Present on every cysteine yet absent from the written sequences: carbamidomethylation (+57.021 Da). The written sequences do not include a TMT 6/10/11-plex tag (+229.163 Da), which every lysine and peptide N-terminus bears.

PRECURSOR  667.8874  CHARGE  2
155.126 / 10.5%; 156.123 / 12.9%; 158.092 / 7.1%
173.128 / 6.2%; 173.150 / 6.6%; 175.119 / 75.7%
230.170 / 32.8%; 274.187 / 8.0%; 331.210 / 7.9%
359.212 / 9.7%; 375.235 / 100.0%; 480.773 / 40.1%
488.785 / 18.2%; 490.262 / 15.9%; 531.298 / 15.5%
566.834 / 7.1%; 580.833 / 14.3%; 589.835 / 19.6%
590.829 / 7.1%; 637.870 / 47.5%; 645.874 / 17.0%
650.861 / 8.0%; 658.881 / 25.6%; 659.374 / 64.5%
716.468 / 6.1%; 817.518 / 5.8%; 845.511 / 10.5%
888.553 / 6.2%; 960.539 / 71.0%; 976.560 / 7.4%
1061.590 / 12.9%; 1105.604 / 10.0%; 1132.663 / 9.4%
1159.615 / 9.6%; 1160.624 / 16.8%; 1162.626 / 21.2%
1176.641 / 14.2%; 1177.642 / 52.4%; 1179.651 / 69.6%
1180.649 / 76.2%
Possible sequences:
1) EKEDTVR 99%
PTMs: only the fixed ones
Chemical formula: C51[13C]8H101N13[15N]2O19
Theoretical neutral mass: 1333.7607 Da
Backbone bonds with an ion: 6 of 6
Organism: Rattus norvegicus
Precursor neutral mass: 1333.760 Da
Order taken from the database: none
Assigned peaks: y3+ (375.235), y1+ (175.119), b4+ (960.539), precursor-NH3++ (659.374), b4++ (480.773), whole tag (230.170), precursor-H2O++ (658.881), y6++ (488.785), y4+ (490.262), b5++ (531.298), b6++ (580.833), b5+ (1061.590), b3+ (845.511), b1+ (359.212), y2+ (274.187), y6+ (976.560), y1-NH3+ (158.092), b2+ (716.468), a3+ (817.518)

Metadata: Material from Rattus norvegicus was analysed. The peptides come from proteins digested with trypsin. The instrument was Q Exactive, and the fragmentation method was HCD.